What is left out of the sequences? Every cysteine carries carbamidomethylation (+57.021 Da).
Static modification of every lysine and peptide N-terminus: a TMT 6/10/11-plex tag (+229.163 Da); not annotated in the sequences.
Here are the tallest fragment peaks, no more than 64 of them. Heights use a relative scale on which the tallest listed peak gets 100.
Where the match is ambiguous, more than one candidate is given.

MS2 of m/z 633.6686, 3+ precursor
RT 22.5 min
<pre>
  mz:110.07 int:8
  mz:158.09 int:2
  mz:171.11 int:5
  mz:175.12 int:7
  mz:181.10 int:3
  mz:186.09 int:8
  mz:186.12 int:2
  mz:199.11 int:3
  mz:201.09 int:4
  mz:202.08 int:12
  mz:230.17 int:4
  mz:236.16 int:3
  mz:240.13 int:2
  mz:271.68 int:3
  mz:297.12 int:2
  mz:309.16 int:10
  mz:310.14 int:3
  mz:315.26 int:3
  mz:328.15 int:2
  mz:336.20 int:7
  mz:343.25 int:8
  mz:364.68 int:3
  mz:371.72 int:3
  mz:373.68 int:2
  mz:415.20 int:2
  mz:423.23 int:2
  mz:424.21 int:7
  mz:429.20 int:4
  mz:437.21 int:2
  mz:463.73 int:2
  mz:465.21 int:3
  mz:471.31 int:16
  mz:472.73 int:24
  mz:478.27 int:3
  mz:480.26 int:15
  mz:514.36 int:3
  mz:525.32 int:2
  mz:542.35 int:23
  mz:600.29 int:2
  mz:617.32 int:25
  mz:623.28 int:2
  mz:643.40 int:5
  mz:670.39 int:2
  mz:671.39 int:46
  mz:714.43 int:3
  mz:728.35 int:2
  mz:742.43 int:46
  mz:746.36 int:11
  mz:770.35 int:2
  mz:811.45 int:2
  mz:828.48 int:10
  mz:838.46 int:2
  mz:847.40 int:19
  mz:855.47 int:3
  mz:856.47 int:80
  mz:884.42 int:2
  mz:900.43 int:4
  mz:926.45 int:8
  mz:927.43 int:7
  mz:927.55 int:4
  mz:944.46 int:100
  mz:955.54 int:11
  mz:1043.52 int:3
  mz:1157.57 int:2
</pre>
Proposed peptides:
1. IQAEANVPTEHGTFR - high, 99%
Elemental formula: C80[13C]4H132N23[15N]O26 | Precursor error: -0.5 ppm | Source protein: GTP cyclohydrolase-2 (ribA, A0A1Z3W7M4) | Residues: 4-18 | Observed mass: 1897.984 Da
Assignments:
110.07 → imm H
158.09 → y1-NH3
171.11 → int(PT-CO)
175.12 → y1
181.10 → int(PT-H2O)
186.09 → int(AN)
199.11 → int(PT)
201.09 → int(AE)
230.17 → tag ion
309.16 → y5^2+
310.14 → int(PTE-H2O)
315.26 → a1
328.15 → int(PTE)
343.25 → b1
364.68 → y6-H2O^2+
373.68 → y6^2+
415.20 → y7-H2O^2+
423.23 → y3
424.21 → y7^2+
463.73 → y8-H2O^2+
465.21 → int(PTEH)
471.31 → b2
472.73 → y8^2+
480.26 → y4
514.36 → a3
525.32 → b3-NH3
542.35 → b3
600.29 → y5-NH3
617.32 → y5
623.28 → int(PTEHGT)
643.40 → a4
671.39 → b4
714.43 → a5
728.35 → y6-H2O
742.43 → b5
746.36 → y6
828.48 → a6
838.46 → b6-H2O
847.40 → y7
856.47 → b6
926.45 → y8-H2O
927.43 → y8-NH3
927.55 → a7
944.46 → y8
955.54 → b7
1043.52 → y9
1157.57 → y10

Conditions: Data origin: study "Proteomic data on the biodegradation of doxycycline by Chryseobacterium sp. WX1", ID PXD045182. The specimen is from Chryseobacterium sp. P567. The sample: strain: WX1; material: cells; time: 24 h; medium: doxycycline degradation medium. Proteolysis was carried out with trypsin. Peptides were fragmented with HCD and the spectra were recorded on Orbitrap Exploris 480.